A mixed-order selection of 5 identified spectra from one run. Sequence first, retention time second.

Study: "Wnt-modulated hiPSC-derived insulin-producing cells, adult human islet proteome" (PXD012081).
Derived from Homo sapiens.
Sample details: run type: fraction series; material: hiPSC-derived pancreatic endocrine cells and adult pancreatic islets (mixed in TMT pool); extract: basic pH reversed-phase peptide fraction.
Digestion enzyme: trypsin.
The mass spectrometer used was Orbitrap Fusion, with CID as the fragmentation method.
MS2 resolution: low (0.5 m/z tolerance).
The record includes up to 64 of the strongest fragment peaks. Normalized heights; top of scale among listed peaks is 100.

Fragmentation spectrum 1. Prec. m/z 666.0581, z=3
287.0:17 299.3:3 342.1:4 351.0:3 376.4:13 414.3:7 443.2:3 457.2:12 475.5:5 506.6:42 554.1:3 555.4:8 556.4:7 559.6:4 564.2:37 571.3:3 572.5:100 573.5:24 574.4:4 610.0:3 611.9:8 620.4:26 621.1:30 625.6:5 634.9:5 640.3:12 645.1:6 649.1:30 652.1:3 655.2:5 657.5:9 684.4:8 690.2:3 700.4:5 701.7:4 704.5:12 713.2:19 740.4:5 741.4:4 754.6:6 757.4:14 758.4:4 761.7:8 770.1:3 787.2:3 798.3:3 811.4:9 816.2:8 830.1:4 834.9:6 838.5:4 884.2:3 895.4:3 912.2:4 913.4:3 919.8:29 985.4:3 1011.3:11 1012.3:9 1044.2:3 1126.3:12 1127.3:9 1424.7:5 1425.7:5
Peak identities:
ion	m/z
y(1)+	376.4
y(2)+	475.5
y(3)+	572.5
y(3)++	287.0
y(4)+	700.4
y(5)+	757.4
y(7)+	985.4
b(2)+	457.2
b(4)+	684.4
b(5)+	798.3
b(7)+	1011.3
b(7)++	506.6
b(8)+	1126.3
b(8)++	564.2
b(9)++	620.4
b(10)++	649.1
b(11)+	1424.7
b(11)++	713.2
b(13)++	811.4
y(5)-NH3+	740.4
b(6)-NH3+	895.4
b(10)-H2O++ or b(10)-NH3++	640.3
y(3)+ M+1	573.5
y(5)+ M+1	758.4
b(7)+ M+1	1012.3
b(8)+ M+1	1127.3
b(11)+ M+1	1425.7
Interpretation: (tmt)-INVQNNVDLGQPVK(tmt)
Estimated confidence: high
Retention time: 88.3 min

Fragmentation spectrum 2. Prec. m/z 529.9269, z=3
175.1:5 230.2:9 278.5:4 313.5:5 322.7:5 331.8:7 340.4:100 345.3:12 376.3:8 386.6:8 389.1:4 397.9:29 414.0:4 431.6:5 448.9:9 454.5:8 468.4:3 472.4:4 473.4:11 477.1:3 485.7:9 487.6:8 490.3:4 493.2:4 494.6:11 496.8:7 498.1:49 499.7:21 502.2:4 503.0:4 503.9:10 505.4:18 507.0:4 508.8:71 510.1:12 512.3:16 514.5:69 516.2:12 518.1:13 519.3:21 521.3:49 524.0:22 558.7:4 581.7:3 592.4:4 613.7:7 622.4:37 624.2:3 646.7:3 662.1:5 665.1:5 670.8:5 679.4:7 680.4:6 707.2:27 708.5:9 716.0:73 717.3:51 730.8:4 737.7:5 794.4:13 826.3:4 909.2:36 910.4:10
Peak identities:
ion	m/z
y(1)+	175.1
y(3)+	679.4
y(3)++	340.4
y(7)++	622.4
b(1)+	345.3
b(2)+	505.4
b(5)+	909.2
y(2)-H2O+	514.5
b(4)++ or y(4)++	397.9
y(4)+ or b(4)+	794.4
precursor-H2O+++	524.0
Interpretation: (tmt)-DC(cam)C(cam)EDFK(tmt)R
Estimated confidence: high
Retention time: 17.5 min

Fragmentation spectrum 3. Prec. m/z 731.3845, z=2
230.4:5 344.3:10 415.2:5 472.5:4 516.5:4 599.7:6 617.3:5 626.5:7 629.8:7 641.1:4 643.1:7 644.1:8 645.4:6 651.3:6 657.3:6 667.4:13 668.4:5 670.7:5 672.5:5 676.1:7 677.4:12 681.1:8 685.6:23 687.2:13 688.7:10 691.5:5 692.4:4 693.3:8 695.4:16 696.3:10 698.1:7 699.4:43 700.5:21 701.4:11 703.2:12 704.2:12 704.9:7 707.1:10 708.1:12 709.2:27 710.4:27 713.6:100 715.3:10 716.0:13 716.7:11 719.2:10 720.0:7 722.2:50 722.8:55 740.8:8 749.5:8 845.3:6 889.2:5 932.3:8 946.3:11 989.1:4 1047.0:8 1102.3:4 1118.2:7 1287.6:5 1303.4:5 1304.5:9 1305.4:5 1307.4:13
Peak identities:
ion	m/z
y(7)+	617.3
y(11)+	946.3
b(1)+	344.3
b(2)+	415.2
b(5)+	687.2
b(7)+	845.3
b(8)+	932.3
b(13)+	1287.6
precursor-H2O++	722.8
Interpretation: (tmt)-NATGNSASGLGAGR
Estimated confidence: high
Retention time: 11.5 min

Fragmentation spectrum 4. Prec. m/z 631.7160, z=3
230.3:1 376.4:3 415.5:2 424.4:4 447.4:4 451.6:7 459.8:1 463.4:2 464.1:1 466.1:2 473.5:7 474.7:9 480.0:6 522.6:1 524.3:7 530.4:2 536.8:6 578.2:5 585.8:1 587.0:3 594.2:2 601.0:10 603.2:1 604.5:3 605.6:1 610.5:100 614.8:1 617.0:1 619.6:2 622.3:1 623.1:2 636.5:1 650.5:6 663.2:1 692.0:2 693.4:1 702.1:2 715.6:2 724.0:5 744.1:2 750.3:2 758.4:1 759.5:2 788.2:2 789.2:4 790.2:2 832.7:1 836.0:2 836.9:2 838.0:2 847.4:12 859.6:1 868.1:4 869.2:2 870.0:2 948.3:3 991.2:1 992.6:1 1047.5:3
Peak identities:
ion	m/z
y(1)+	376.4
y(2)+	447.4
y(3)+	594.2
b(3)++	415.5
b(4)++	480.0
b(6)++	601.0
b(7)++	650.5
b(8)++	724.0
b(9)++	759.5
Interpretation: (tmt)-LK(tmt)EEIEVM(ox)AK(tmt)
Estimated confidence: high
Retention time: 65.9 min

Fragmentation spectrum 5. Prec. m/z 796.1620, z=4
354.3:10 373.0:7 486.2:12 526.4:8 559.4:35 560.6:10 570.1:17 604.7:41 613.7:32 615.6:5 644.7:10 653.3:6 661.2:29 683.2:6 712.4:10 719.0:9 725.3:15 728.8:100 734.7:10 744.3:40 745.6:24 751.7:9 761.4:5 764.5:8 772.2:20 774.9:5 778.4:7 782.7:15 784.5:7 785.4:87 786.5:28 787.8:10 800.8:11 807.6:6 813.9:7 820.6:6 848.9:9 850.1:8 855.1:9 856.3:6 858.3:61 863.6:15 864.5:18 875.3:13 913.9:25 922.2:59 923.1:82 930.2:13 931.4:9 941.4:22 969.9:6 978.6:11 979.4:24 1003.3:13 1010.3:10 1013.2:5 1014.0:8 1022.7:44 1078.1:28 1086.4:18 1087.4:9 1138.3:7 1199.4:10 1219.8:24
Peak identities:
ion	m/z
y(6)+	744.3
y(6)++	373.0
y(8)+	930.2
y(11)++	728.8
y(12)++	772.2
y(13)++	800.8
y(14)++	858.3
y(15)++	922.2
y(15)+++	615.6
y(16)++	979.4
y(16)+++	653.3
y(17)++	1022.7
y(18)++	1086.4
y(20)++	1199.4
y(22)+++	875.3
b(3)+	559.4
b(5)+	785.4
b(7)+	1010.3
b(13)++	820.6
b(19)++	1219.8
y(16)-H2O++	969.9
b(14)-H2O++	855.1
b(3)+ M+1	560.6
b(5)+ M+1	786.5
y(8)+ M+1	931.4
Interpretation: (tmt)-SLEPEPQQSLEDGSPAK(tmt)GEPSQAWR
Estimated confidence: high
Retention time: 78.3 min